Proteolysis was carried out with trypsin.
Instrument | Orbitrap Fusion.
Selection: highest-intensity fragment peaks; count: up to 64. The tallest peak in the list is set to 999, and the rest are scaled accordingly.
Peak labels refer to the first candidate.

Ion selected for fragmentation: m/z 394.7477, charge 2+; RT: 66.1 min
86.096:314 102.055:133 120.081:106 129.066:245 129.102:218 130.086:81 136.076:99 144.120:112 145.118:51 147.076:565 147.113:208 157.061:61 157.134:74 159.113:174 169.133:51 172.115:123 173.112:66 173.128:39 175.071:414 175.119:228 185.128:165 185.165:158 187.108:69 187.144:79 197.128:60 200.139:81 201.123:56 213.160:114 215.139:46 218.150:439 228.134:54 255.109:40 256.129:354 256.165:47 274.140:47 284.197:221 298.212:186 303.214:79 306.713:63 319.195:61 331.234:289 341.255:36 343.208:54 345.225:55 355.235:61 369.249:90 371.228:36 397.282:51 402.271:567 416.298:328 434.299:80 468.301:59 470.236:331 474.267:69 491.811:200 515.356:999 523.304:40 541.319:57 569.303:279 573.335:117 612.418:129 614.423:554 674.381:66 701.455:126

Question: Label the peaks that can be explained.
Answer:
  86.096 imm(L/I)
  129.102 y1-18
  130.086 y1-17
  147.076 a2
  147.113 y1
  157.061 b2-18
  157.134 int. LA-28
  159.113 int. SV-28
  175.071 b2
  185.128 int. LA
  185.165 int. VL-28
  187.108 int. SV
  200.139 y2-18
  201.123 y2-17
  213.160 int. VL
  218.150 y2
  256.129 b3-18
  256.165 int. ALA
  274.140 b3
  284.197 int. VLA
  298.212 int. LAL
  331.234 y3
  369.249 int. LALA
  371.228 int. SVLA
  397.282 int. VLAL
  402.271 y4
  515.356 y5
  614.423 y6
  701.455 y7

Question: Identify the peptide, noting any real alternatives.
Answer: SSVLALAK, 99%

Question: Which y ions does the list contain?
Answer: y1, y2, y3, y4, y5, y6 and y7.

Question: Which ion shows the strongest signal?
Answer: That peak, m/z 515.356, is y5: the last 5 residues (LALAK), charge 1+.